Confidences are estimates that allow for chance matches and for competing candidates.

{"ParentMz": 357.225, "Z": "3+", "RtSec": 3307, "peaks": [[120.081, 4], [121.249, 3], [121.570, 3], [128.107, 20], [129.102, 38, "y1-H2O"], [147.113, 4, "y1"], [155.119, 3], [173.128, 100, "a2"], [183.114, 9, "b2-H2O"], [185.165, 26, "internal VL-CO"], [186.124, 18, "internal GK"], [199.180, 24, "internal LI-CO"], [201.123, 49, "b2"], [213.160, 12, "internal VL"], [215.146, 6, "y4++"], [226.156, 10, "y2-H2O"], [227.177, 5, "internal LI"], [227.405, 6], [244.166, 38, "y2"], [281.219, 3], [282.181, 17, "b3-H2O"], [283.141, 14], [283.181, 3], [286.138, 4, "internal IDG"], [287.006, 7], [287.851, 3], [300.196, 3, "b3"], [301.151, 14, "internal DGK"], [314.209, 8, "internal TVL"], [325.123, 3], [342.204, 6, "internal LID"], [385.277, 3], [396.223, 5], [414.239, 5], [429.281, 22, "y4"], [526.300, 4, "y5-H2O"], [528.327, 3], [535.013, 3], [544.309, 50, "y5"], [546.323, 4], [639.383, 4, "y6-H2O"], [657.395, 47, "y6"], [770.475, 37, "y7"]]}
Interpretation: VTVLIDGKPK 0.99
Monoisotopic mass: 1068.6543 Da | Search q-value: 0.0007 | From protein: Large ribosomal subunit protein bL28 (rpmB, Q04M37) | Position in protein: 36-45 | Species: Streptococcus pneumoniae | Measured neutral mass: 1068.653 Da | Stretches of unproven order: V1-T2, G7-K8

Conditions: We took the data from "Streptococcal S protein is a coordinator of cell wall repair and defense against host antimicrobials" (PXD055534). The material is from Streptococcus pneumoniae D39. Cells grown in C+Y to OD600 0.2, detergent lysis and sonication, GFP-Trap pull-down; on-bead miST digestion (deoxycholate, chloroacetamide, Trypsin/LysC), SCX desalting; LC-MS/MS on Orbitrap Exploris 480. Conditions of this sample: strain: D39; material: cell lysate; medium: C+Y medium; time: exponential phase (OD600 0.2); extract: GFP-Trap pull-down. Protein cleavage by trypsin. Note that the instrument was Orbitrap Exploris 480.